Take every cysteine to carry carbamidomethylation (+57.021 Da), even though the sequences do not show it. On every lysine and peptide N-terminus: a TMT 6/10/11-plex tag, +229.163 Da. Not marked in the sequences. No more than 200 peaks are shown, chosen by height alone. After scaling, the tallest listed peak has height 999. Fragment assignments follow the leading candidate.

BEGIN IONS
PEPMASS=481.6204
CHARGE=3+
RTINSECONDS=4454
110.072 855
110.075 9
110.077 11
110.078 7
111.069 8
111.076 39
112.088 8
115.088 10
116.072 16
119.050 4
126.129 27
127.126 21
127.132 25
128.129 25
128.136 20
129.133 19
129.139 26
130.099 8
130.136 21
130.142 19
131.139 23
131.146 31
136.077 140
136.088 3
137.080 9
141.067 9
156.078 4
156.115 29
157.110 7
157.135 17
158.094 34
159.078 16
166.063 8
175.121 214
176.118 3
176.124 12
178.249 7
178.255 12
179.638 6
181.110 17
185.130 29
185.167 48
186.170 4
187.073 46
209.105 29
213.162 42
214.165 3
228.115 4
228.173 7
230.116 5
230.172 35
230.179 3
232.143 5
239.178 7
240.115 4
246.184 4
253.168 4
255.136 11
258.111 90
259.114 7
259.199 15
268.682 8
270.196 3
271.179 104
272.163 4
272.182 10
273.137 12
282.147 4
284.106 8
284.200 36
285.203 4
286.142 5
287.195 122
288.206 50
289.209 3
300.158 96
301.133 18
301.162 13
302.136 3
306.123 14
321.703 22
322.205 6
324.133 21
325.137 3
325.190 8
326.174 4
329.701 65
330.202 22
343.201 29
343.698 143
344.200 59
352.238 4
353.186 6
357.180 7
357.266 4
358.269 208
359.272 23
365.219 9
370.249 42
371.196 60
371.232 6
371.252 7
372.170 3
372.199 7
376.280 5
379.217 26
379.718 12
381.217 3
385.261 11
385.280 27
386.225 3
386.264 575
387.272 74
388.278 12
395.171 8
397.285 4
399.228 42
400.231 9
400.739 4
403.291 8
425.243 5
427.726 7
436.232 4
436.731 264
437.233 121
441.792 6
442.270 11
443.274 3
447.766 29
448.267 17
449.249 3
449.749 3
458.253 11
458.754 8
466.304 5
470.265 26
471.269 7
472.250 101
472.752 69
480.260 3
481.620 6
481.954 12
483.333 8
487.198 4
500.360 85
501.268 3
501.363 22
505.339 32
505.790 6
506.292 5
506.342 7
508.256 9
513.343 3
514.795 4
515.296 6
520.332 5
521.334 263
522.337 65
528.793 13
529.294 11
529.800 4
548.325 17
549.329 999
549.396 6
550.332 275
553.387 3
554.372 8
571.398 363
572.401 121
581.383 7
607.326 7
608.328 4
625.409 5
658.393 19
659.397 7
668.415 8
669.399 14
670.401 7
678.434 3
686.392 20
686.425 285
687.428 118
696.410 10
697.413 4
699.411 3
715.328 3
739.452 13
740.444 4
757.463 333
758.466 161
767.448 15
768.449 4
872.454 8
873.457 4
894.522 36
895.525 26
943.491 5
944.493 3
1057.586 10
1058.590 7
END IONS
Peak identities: 175.121 = y1 +R, 288.206 = y2 +I, 500.360 = y4 +LV, 571.398 = y5 +A, 686.425 = y6 +D, 757.463 = y7 +A, 894.522 = y8 +H, 447.766 = y8²⁺, 1057.586 = y9 +Y, 386.225 = y10³⁺ +V, 287.195 = b1 +G, 386.264 = b2 +V, 549.329 = b3 +Y, 686.392 = b4 +H, 343.698 = b4²⁺, 379.217 = b5²⁺ +A, 872.454 = b6 +D, 436.731 = b6²⁺, 943.491 = b7 +A, 472.250 = b7²⁺, 528.793 = b8²⁺ +L, 157.110 = y1-H2O, 158.094 = y1-NH3, 270.196 = y2-H2O, 271.179 = y2-NH3, 370.249 = y3-NH3, 483.333 = y4-NH3, 554.372 = y5-NH3, 668.415 = y6-H2O, 669.399 = y6-NH3, 739.452 = y7-H2O, 740.444 = y7-NH3, 427.726 = b6-H2O²⁺, 259.199 = a1, 358.269 = a2, 521.334 = a3, 658.393 = a4, 481.620 = parent³⁺, 157.135 = int. AL-CO, 159.078 = int. AD-CO, 181.110 = int. HA-CO, 185.130 = int. AL, 185.167 = int. LV-CO, 187.073 = int. AD, 209.105 = int. HA, 213.162 = int. LV, 258.111 = int. ADA, 273.137 = int. YH-CO, 284.200 = int. ALV, 300.158 = int. DAL, 301.133 = int. YH, 324.133 = int. HAD, 371.196 = int. ADAL, 372.170 = int. YHA, 395.171 = int. HADA, 397.285 = int. ALVI, 399.228 = int. DALV, 487.198 = int. YHAD, 110.072 = imm H, 112.088 = imm R-NH3, 136.077 = imm Y, 230.172 = tag ion, 126.129 = reporter, 127.126 = reporter, 127.132 = reporter, 128.129 = reporter, 128.136 = reporter, 129.133 = reporter, 129.139 = reporter, 130.136 = reporter, 130.142 = reporter, 131.139 = reporter, 131.146 = reporter, 137.080 = imm Y isotope, 176.124 = y1 isotope, 186.170 = int. LV-CO isotope, 214.165 = int. LV isotope, 259.114 = int. ADA isotope, 272.182 = y2-NH3 isotope, 285.203 = int. ALV isotope, 289.209 = y2 isotope, 301.162 = int. DAL isotope, 302.136 = int. YH isotope, 325.137 = int. HAD isotope, 344.200 = b4²⁺ isotope, 359.272 = a2 isotope, 371.252 = y3-NH3 isotope, 379.718 = b5²⁺ isotope, 400.231 = int. DALV isotope, 437.233 = b6²⁺ isotope, 448.267 = y8²⁺ isotope, 472.752 = b7²⁺ isotope, 501.363 = y4 isotope, 522.337 = a3 isotope, 529.294 = b8²⁺ isotope, 529.800 = b8²⁺ 2nd isotope, 550.332 = b3 isotope, 572.401 = y5 isotope, 659.397 = a4 isotope, 670.401 = y6-NH3 isotope, 687.428 = y6 isotope, 758.466 = y7 isotope, 873.457 = b6 isotope, 895.525 = y8 isotope, 944.493 = b7 isotope, 1058.590 = y9 isotope
Top candidate: GVYHADALVIR (near certain)
Molecular formula: C63[13C]4H108N17[15N]O17
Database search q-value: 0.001
Organism: Desulfitobacterium hafniense

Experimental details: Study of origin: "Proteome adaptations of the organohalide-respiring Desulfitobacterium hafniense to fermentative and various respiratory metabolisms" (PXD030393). Sample origin: Desulfitobacterium hafniense DCB-2. Sample conditions: strain: DCB-2; material: cells; extract: OFF-Gel peptide fraction; fraction: 10. The protease here was trypsin. Spectra were acquired by HCD fragmentation; the instrument was Orbitrap Fusion Lumos.